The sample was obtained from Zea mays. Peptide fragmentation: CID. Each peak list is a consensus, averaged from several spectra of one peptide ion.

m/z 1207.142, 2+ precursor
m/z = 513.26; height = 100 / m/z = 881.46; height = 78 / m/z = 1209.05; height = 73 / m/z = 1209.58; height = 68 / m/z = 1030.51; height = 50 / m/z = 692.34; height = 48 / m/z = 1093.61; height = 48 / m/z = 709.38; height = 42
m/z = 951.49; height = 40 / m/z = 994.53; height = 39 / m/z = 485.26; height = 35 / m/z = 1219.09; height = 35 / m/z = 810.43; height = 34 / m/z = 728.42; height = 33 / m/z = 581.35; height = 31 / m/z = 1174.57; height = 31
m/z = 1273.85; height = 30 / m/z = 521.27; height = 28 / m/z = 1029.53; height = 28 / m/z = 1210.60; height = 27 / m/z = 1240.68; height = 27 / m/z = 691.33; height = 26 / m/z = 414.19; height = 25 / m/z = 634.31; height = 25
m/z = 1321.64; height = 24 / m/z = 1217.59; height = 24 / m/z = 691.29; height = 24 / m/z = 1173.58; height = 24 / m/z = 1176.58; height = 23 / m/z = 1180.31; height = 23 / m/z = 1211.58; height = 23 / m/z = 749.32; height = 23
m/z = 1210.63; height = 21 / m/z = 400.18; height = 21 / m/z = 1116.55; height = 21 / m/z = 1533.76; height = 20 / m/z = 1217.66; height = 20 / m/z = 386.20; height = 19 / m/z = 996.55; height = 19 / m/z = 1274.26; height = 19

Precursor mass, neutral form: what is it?
Neutral mass = 2 × (m/z − 1.00728) = 2412.269 Da.

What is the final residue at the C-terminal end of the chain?
K = lysine.

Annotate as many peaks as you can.
b(5)	400.18
a(6)	485.26
b(6)	513.26
internal-PVTAIV	581.35
y(5)	634.31
y(6)	691.33
b(8)	709.38
b(9)	810.43
b(10)	881.46
b(11)	994.53
y(9)	1029.53
b(12)	1093.61
y(10)	1116.55
y(11)	1173.58
y(11) 13C	1174.57
b(13)	1240.68

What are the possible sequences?
VGGADIPVTAIVFGSPQIGNPEFK
Certainty: 0.99